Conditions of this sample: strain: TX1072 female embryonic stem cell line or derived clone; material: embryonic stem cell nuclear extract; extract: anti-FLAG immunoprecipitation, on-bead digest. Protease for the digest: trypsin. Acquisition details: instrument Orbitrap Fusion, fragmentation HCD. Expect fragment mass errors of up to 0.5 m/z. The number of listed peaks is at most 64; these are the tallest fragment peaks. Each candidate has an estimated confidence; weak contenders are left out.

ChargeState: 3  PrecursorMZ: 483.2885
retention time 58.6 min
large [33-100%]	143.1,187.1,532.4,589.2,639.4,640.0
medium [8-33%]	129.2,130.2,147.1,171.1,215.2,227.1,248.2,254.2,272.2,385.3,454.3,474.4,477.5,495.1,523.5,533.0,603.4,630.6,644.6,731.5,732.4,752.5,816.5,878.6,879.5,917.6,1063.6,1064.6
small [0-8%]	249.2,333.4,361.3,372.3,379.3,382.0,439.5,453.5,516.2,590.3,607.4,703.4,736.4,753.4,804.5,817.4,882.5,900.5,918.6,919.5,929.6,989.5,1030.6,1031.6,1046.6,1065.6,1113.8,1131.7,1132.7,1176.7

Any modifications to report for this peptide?
None to report.

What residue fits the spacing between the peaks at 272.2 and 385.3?
Observed 113.1, residue mass 113.1, matched to leucine or isoleucine (L/I).

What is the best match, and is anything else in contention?
AVTLGQFKELLTK
Certainty: confident
Alternatives: none

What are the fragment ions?
129.2 y1-18, 143.1 a2, 147.1 y1, 171.1 b2, 248.2 y2, 254.2 b3-18, 272.2 b3, 361.3 y3, 385.3 b4, 474.4 y4, 477.5 prec-18(3+), 495.1 y8-18(2+), 523.5 y9-18(2+), 532.4 y9(2+), 589.2 y10(2+), 603.4 y5, 630.6 y11-18(2+), 639.4 y11(2+), 731.5 y6, 878.6 y7, 879.5 y7 iso1, 1046.6 y9-17, 1063.6 y9, 1064.6 y9 iso1, 1176.7 y10

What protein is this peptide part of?
Axin-1 (Axin1, O35625), residues 805 to 817.